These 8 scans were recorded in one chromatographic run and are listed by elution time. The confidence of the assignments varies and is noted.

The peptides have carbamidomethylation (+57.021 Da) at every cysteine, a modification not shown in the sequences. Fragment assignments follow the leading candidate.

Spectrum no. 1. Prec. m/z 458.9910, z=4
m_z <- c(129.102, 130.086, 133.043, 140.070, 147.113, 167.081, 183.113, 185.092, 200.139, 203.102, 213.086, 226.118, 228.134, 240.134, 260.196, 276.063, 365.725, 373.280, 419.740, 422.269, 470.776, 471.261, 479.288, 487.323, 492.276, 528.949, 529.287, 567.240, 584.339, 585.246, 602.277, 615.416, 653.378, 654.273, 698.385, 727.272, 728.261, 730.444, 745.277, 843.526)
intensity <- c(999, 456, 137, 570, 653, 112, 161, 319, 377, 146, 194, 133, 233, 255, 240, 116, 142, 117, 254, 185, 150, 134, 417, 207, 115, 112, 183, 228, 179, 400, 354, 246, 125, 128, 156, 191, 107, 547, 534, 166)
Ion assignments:
ion	m/z
y1-H2O	129.102
y1-NH3	130.086
immonium C(cam)	133.043
y1	147.113
int(LN-CO)	200.139
a2	203.102
b2-H2O	213.086
int(LN)	228.134
y2	260.196
int(DC)	276.063
y6^2	365.725
y3	373.280
y7^2	422.269
y8-NH3^2	470.776
y8^2	479.288
y4	487.323
b5-H2O	585.246
y5	615.416
y6	730.444
b6-H2O	745.277
y7	843.526
Sequences that fit:
1) ETEKDCLNLDKNLIK, 99%
PTMs: only the fixed ones; Theoretical neutral mass: 1831.9350 Da; Neutral mass: 1831.935 Da

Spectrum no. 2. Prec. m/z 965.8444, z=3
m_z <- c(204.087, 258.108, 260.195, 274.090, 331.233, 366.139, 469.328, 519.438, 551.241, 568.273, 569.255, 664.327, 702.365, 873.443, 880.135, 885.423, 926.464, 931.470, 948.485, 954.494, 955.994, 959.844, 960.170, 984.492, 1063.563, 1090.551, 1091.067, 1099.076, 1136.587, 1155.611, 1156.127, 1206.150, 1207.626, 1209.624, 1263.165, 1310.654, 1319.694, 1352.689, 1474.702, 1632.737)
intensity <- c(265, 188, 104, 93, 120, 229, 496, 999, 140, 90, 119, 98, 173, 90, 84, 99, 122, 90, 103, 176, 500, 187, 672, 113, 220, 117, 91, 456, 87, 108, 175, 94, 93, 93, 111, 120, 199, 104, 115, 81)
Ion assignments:
ion	m/z
b2	258.108
y2	260.195
y3	331.233
b5-H2O	568.273
b5-NH3	569.255
int(PPRDHV)	702.365
y23^3	880.135
y16^2	955.994
prec-H2O^3	959.844
prec-NH3^3	960.170
y18^2	1063.563
y19-NH3^2	1090.551
y19^2	1099.076
y20^2	1155.611
y21^2	1206.150
y10	1209.624
y22^2	1263.165
y23^2	1319.694
Sequences that fit:
1) QELNTIASKPPRDHVFQVNNFEALK, 90%
PTMs: none; Theoretical neutral mass: 2894.5039 Da; Neutral mass: 2894.511 Da

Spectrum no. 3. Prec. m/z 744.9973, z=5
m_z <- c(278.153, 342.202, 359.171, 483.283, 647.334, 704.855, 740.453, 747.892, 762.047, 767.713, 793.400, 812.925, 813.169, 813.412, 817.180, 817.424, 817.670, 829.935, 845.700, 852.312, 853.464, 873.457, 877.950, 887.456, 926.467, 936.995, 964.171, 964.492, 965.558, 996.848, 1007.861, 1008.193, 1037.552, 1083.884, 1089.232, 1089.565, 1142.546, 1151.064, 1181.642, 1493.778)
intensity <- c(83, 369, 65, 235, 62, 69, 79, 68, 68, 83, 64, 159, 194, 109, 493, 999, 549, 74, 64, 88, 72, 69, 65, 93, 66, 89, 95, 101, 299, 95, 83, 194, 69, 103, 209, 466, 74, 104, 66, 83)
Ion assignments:
ion	m/z
y2	278.153
b3	342.202
int(PFN)	359.171
y8^2	483.283
y6	740.453
y16^2	936.995
y8	965.558
y26^3	1007.861
y26^3+i	1008.193
y28^3	1089.232
y28^3+i	1089.565
y10	1181.642
y13	1493.778
Sequences that fit:
1) IVEIPFNSTNKYQLSIHKNPNTSEPQHLLVMK isolated at M+1, 80%
2) another sequence or form, 20%
Neutral mass: 3719.950 Da (M+1 peak)

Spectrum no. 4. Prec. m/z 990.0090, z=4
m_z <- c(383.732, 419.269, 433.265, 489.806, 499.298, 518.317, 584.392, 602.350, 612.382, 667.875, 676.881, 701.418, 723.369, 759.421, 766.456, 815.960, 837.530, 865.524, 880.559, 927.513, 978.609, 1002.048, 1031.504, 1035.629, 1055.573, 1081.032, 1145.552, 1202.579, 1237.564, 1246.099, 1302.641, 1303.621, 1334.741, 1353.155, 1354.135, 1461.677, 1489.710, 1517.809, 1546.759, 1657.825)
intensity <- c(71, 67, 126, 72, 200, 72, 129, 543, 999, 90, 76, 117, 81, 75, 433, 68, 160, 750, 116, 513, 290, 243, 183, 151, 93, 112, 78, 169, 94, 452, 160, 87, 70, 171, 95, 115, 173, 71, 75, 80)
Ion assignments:
ion	m/z
b8^2	383.732
b9^2	433.265
b10^2	489.806
b5	499.298
b11^2	518.317
y6	602.350
b6	612.382
b14-H2O^2	667.875
b14^2	676.881
y7	701.418
b8	766.456
a9	837.530
b9	865.524
y9	927.513
b10	978.609
y18^2	1031.504
b11	1035.629
y10	1055.573
y19^2	1081.032
y20^2	1145.552
y21^2	1202.579
y22^2	1246.099
y23^2	1302.641
b14-H2O	1334.741
y24^2	1353.155
y27^2	1489.710
y15	1657.825
Sequences that fit:
1) RASAILPGVLGSETLSNEVFQESEEEKQPEVPSSLAK isolated at M+1, 90%
PTMs: none; Theoretical neutral mass: 3955.0062 Da; Neutral mass: 3956.007 Da (M+1 peak)

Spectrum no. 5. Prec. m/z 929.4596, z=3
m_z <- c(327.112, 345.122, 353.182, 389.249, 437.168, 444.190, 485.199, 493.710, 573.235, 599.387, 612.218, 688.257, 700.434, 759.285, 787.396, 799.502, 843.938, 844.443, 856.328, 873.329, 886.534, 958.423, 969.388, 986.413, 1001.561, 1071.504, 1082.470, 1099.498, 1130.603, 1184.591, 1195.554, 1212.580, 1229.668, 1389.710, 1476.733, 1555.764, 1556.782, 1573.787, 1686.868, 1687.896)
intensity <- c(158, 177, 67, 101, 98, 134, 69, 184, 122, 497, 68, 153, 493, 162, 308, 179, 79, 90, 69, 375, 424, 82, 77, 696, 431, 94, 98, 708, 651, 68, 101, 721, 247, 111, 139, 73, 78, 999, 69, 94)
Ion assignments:
ion	m/z
int(PSC-H2O)	327.112
int(PSC)	345.122
y3	389.249
b7^2	437.168
int(PSCV)	444.190
b8-NH3^2	485.199
b8^2	493.710
int(PSCVE)	573.235
y5	599.387
b5	612.218
int(PSCVED)	688.257
y6	700.434
b6	759.285
y14^2	787.396
y7	799.502
y15^2	843.938
y15^2+i	844.443
b7	873.329
y8	886.534
a8	958.423
b8-NH3	969.388
b8	986.413
y9	1001.561
a9	1071.504
b9-NH3	1082.470
b9	1099.498
y10	1130.603
a10	1184.591
b10-NH3	1195.554
b10	1212.580
y11	1229.668
y12	1389.710
y13	1476.733
y14-H2O	1555.764
y14	1573.787
y15	1686.868
Sequences that fit:
1) AHCENFNLLLPSCVEDSVTPITLR isolated at M+1, 90%
PTMs: only the fixed ones; Theoretical neutral mass: 2784.3575 Da; Neutral mass: 2785.357 Da (M+1 peak)

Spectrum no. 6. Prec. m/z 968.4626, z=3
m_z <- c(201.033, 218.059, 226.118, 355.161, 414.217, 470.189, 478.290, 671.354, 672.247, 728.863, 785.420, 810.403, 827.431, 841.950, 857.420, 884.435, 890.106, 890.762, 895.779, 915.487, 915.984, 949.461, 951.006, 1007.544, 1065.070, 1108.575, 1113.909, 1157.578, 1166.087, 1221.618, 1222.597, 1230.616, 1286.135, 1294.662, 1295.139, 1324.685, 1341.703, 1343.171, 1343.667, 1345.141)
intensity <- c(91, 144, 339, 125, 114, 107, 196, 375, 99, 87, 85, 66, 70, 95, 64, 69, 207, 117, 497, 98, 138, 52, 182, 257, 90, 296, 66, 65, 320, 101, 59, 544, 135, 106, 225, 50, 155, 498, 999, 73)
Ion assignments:
ion	m/z
b2	218.059
int(PQ)	226.118
int(PQE)	355.161
y6^2	414.217
int(PQED)	470.189
y3	478.290
y12^2	671.354
int(PQEDSD)	672.247
y13^2	728.863
y14^2	785.420
y6-NH3	810.403
y6	827.431
y15^2	841.950
y24^3	895.779
y16^2	915.487
y16^2+i	915.984
y17^2	951.006
y18^2	1007.544
y19^2	1065.070
y20^2	1108.575
y21-NH3^2	1157.578
y21^2	1166.087
y22-H2O^2	1221.618
y22^2	1230.616
y23-NH3^2	1286.135
y23^2	1294.662
y12-NH3	1324.685
y12	1341.703
y24^2	1343.171
y24^2+i	1343.667
Sequences that fit:
1) GCPQEDSDIAFLIDGSGSIIPHDFRR isolated at M+1, 75%
2) GCPQ[+0.9840]EDSDIAFLIDGSGSIIPHDFRR, 15%
Neutral mass: 2902.366 Da (M+1 peak)

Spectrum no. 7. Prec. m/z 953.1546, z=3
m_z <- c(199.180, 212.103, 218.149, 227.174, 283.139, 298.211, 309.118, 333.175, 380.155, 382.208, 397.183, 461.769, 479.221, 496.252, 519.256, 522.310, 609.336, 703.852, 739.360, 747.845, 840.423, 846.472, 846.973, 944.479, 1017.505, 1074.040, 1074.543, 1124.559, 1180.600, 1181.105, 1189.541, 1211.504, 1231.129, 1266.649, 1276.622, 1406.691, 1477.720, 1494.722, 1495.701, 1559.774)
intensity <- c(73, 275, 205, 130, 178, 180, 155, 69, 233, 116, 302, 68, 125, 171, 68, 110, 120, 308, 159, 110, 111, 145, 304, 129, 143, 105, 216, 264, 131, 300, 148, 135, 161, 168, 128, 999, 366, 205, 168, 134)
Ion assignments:
ion	m/z
b2	212.103
y2	218.149
int(PNA)	283.139
b3-NH3	309.118
y3	333.175
b4-NH3	380.155
int(PNAV)	382.208
b4	397.183
b5-NH3	479.221
b5	496.252
y4	519.256
b6	609.336
y11^2	703.852
y12^2	739.360
y17^2	1017.505
y18^2	1074.040
y18^2+i	1074.543
y19^2	1124.559
y9	1180.600
y20^2	1181.105
b12	1266.649
y11	1406.691
y12	1477.720
Sequences that fit:
1) NPNAVLTLVDDNLAPEYQKELWDAK isolated at M+1, 90%
PTMs: none; Theoretical neutral mass: 2855.4341 Da; Neutral mass: 2856.442 Da (M+1 peak)

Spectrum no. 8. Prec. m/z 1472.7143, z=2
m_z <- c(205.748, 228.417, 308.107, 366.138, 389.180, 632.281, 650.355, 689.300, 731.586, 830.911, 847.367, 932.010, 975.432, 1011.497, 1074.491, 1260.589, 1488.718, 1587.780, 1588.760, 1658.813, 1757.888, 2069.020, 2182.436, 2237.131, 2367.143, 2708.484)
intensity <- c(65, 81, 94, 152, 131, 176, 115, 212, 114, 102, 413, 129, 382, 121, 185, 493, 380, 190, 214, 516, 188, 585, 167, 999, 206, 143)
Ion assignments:
ion	m/z
int(CF)	308.107
y5	632.281
y6	689.300
y8	847.367
y9	975.432
y10	1074.491
y12	1260.589
y14	1488.718
y15	1587.780
y16	1658.813
y17	1757.888
y20	2069.020
y22	2237.131
Sequences that fit:
1) TACFVEPAPDVVAVLDSVVQGTGPACER, 90%
PTMs: only the fixed ones; Theoretical neutral mass: 2943.4106 Da; Neutral mass: 2943.414 Da

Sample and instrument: Material from Homo sapiens was analysed. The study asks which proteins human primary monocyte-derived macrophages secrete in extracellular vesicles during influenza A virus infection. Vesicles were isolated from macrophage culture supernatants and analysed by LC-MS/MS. Extracellular vesicles isolated from macrophage culture supernatants, digested and analysed by LC-MS/MS on a Q Exactive. The proteins had been digested by trypsin. Tandem mass spectra were obtained by HCD.